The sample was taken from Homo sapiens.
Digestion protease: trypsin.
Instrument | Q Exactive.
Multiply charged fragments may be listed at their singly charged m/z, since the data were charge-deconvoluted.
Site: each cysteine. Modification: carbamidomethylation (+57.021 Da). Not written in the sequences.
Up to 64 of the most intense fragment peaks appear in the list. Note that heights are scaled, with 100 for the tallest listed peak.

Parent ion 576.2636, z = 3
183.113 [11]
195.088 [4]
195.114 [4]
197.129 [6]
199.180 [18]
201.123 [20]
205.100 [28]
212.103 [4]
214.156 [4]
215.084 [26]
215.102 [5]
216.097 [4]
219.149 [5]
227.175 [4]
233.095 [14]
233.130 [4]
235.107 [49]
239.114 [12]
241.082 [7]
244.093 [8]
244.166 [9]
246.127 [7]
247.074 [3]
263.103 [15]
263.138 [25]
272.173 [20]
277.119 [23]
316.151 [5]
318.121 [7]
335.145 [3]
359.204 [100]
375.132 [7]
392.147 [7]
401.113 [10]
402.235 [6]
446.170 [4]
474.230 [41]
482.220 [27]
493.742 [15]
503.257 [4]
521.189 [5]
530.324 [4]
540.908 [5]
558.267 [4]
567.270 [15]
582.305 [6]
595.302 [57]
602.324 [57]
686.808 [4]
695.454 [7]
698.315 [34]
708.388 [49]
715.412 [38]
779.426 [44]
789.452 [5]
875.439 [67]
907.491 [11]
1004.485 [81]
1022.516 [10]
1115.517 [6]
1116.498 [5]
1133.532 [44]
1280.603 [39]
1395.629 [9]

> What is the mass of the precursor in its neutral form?
The value is 1725.769 Da, the product of (m/z − 1.00728) and 3.

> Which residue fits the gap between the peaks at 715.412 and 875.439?
Subtraction gives 160.027, which matches the residue mass of cysteine (C) with carbamidomethylation (160.031).

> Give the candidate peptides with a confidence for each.
- MTVDFEECLKDSPR - secure, 99%

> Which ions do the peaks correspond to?
272.173,y(2)
359.204,y(3)
474.230,y(4)
602.324,y(5)
715.412,y(6)
875.439,y(7)
1004.485,y(8)
1133.532,y(9)
567.270,y(9)++
1280.603,y(10)
1395.629,y(11)
698.315,y(11)++
233.095,b(2)
493.742,y(8)-H2O++
1115.517,y(9)-H2O
1116.498,y(9)-NH3
558.267,y(9)-H2O++
215.084,b(2)-H2O
205.100,a(2)
183.113,int. TV-H2O
201.123,int. TV
215.102,int. VD
235.107,int. DF-CO
263.103,int. DF
277.119,int. FE
316.151,int. TVD
392.147,int. DFE
521.189,int. DFEE

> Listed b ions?
b2.

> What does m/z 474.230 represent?
The annotation at m/z 474.230 is y(4), which stands for the last 4 residues (DSPR), charge 1+.